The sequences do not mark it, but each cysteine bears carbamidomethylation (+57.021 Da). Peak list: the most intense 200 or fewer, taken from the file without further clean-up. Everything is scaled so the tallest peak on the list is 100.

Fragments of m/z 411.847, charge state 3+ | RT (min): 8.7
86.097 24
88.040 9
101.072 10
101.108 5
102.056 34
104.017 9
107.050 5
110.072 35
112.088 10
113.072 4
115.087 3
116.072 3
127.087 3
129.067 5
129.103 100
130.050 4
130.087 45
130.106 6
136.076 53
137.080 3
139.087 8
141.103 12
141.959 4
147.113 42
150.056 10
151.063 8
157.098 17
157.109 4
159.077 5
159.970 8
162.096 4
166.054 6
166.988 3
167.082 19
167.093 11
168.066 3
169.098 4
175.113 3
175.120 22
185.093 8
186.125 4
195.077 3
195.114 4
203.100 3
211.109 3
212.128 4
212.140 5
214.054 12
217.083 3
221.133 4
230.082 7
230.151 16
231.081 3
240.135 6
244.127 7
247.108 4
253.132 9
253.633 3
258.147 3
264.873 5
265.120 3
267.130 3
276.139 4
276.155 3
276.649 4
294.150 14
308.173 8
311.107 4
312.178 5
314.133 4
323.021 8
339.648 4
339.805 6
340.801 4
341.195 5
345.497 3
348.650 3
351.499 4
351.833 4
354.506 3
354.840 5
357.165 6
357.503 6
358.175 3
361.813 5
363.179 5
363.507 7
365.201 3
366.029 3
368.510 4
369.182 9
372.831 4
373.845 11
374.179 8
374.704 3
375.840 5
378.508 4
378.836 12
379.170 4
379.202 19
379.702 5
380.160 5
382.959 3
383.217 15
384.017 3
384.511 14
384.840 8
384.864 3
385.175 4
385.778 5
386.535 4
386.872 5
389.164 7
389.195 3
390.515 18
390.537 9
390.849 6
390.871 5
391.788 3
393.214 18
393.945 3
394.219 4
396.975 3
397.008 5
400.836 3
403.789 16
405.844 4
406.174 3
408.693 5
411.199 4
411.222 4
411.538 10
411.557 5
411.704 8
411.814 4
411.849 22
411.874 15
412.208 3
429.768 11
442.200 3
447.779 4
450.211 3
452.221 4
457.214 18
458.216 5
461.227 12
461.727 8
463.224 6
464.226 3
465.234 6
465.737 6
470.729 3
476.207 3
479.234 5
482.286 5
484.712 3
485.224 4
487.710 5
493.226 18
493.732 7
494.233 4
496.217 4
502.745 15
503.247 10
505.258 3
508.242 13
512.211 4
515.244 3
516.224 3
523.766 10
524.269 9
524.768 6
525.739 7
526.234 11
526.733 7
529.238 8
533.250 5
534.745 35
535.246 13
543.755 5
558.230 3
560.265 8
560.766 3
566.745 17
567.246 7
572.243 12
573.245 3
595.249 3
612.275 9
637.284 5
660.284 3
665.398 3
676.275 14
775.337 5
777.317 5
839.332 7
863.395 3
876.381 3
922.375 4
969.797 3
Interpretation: TM(+15.99)RQEDYM(+15.99)K
Confidence in the match: 99%
Other contenders: none found
Calculated monoisotopic mass: 1232.5166 Da
Intensity explained: 42%
Backbone bonds with an ion: 8 of 8
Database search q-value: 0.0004
Taxon: Homo sapiens
Residues whose order the peaks leave open: none
Identified fragments: 147.113 [y(1)]; 294.150 [y(2)]; 457.214 [y(3)]; 572.243 [y(4)]; 493.226 [y(7)²⁺]; 566.745 [y(8)²⁺]; 203.100 [b(3)²⁺]; 533.250 [b(4)]; 267.130 [b(4)²⁺]; 777.317 [b(6)]; 389.164 [b(6)²⁺]; 129.103 [y(1)-H2O]; 130.087 [y(1)-NH3]; 230.151 [y(2)-CH4SO]; 276.139 [y(2)-H2O]; 393.214 [y(3)-CH4SO]; 508.242 [y(4)-CH4SO]; 637.284 [y(5)-CH4SO]; 461.227 [y(7)-CH4SO²⁺]; 484.712 [y(7)-NH3²⁺]; 534.745 [y(8)-CH4SO²⁺]; 558.230 [y(8)-NH3²⁺]; 185.093 [b(2)-CH4SO]; 231.081 [b(2)-H2O]; 341.195 [b(3)-CH4SO]; 515.244 [b(4)-H2O]; 516.224 [b(4)-NH3]; 380.160 [b(6)-H2O²⁺]; 922.375 [b(7)-H2O]; 505.258 [a(4)]; 390.515 [prec-CH4SO³⁺]; 405.844 [prec-H2O³⁺]; 411.849 [prec³⁺]; 529.238 [RQED internal]; 88.040 [Imm-D]; 101.072 [Imm-Q]; 101.108 [Imm-K]; 102.056 [Imm-E]; 112.088 [Imm-R-NH3]; 136.076 [Imm-Y]; 130.106 [y(1)-H2O M+1]; 137.080 [Imm-Y M+1]; 390.849 [prec-CH4SO³⁺ M+1]; 394.219 [y(3)-CH4SO M+1]; 406.174 [prec-H2O³⁺ M+1]; 458.216 [y(3) M+1]; 461.727 [y(7)-CH4SO²⁺ M+1]; 493.732 [y(7)²⁺ M+1]; 494.233 [y(7)²⁺ M+2]; 535.246 [y(8)-CH4SO²⁺ M+1]; 567.246 [y(8)²⁺ M+1]; 573.245 [y(4) M+1]

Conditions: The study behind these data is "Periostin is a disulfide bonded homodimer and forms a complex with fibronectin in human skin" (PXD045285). The sample was taken from Homo sapiens. Experimental condition: material: pulmonary fibroblasts; fraction: gel band 7; extract: silver-stained gel band, in-gel tryptic digest. Protein cleavage by trypsin. The mass spectrometer used was Orbitrap Eclipse, with HCD as the fragmentation method.